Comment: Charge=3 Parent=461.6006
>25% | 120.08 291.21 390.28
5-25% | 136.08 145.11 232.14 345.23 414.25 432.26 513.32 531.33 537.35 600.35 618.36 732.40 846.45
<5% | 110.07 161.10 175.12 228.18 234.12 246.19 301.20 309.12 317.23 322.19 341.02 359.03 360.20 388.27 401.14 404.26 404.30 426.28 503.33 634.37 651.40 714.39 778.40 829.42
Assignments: 291.21 y1; 390.28 y2; 537.35 y3; 651.40 y4; 232.14 b1; 345.23 b2; 432.26 b3; 531.33 b4; 618.36 b5; 732.40 b6; 846.45 b7; 634.37 y4-NH3; 414.25 b3-H2O; 513.32 b4-H2O; 600.35 b5-H2O; 714.39 b6-H2O; 829.42 b7-NH3; 317.23 a2; 404.26 a3; 503.33 a4; 120.08 imm(F); 145.11 whole tag
Potential peptides:
  (itraq4)-SISVSNNFVK(itraq4) [confident]
Theoretical neutral mass: 1381.7809 Da | Share of listed intensity explained: 84% | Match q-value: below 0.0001 | Source protein: glycerol kinase (Gykl1, Q8C635) | Position in protein: 129-138 | Protein's organism: Mus musculus | Residues the ladder does not order: none

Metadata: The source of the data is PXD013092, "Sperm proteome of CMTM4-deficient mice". This one is from Mus musculus. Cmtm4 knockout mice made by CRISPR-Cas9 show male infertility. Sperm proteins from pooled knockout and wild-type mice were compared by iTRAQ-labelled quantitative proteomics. Experimental condition: material: sperm; itraq mix: Cmtm4 knockout and wild type. The proteins underwent trypsin digestion. The instrument in this experiment was Q Exactive.